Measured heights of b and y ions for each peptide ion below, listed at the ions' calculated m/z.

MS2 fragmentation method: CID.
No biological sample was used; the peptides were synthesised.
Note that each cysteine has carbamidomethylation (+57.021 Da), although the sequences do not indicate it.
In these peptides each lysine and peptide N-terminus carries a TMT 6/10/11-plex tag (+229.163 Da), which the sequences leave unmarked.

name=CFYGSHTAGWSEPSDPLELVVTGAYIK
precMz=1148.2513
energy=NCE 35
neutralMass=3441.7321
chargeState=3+
Mass  Abundance  Annotation
376.276  98  y1
489.360  42  y2
491.226  14  b6²⁺
541.750  28  b7²⁺
577.269  28  b8²⁺
605.779  28  b9²⁺
652.423  113  y3
661.400  14  y10²⁺
698.819  42  b10²⁺
700.333  28  b3
723.460  70  y4
742.335  42  b11²⁺
757.354  56  b4
766.469  42  y12²⁺
780.482  253  y5
806.856  70  b12²⁺
844.386  70  b5
855.383  42  b13²⁺
867.498  56  y14²⁺
881.529  281  y6
898.899  56  b14²⁺
916.024  70  y15²⁺
956.412  422  b15²⁺
980.598  267  y7
981.445  211  b6
1004.938  70  b16²⁺
1024.062  56  y17²⁺
1061.480  70  b17²⁺
1079.666  155  y8
1082.493  127  b7
1117.101  999  y18²⁺
1126.002  169  b18²⁺
1153.530  28  b8
1181.131  42  y20²⁺
1182.544  253  b19²⁺
1192.750  84  y9
1210.551  70  b9
1232.078  183  b20²⁺
1281.612  169  b21²⁺
1321.793  70  y10
1332.136  42  b22²⁺
1343.700  14  y23²⁺
1360.647  28  b23²⁺
1396.165  42  b24²⁺
1396.631  141  b10
1434.877  28  y11
1477.697  84  b25²⁺
1483.663  28  b11
1527.276  28  y26²⁺
1531.930  155  y12
1534.239  127  b26²⁺
1612.705  98  b12
1646.957  14  y13
1709.758  14  b13
1733.989  28  y14
1796.790  14  b14
1831.041  42  y15
1911.817  56  b15

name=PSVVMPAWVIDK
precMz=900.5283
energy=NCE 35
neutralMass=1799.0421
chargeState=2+
Mass  Abundance  Annotation
376.276  122  y1
414.255  27  b2
491.303  999  y2
513.323  54  b3
594.836  27  y8²⁺
604.387  13  y3
612.392  81  b4
703.455  27  y4
743.432  122  b5
840.485  27  b6
889.534  27  y5
911.522  13  b7
1057.624  108  y7
1188.665  54  y8
1196.670  27  b9
1287.733  40  y9
1309.754  13  b10
1424.781  81  b11

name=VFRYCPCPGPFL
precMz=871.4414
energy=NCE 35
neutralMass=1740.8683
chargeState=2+
Mass  Abundance  Annotation
279.170  20  y2
329.239  70  b1
376.223  160  y3
433.245  50  y4
476.307  30  b2
526.781  30  b6²⁺
530.297  519  y5
606.796  240  b7²⁺
632.408  90  b3
633.792  50  y10²⁺
655.323  130  b8²⁺
683.833  949  b9²⁺
690.328  50  y6
707.326  20  y11²⁺
732.360  200  b10²⁺
787.381  190  y7
795.471  90  b4
805.894  999  b11²⁺
947.411  40  y8
955.502  260  b5
1052.555  40  b6
1110.475  20  y9
1212.586  440  b7
1266.576  60  y10
1309.638  20  b8
1366.660  260  b9
1413.644  180  y11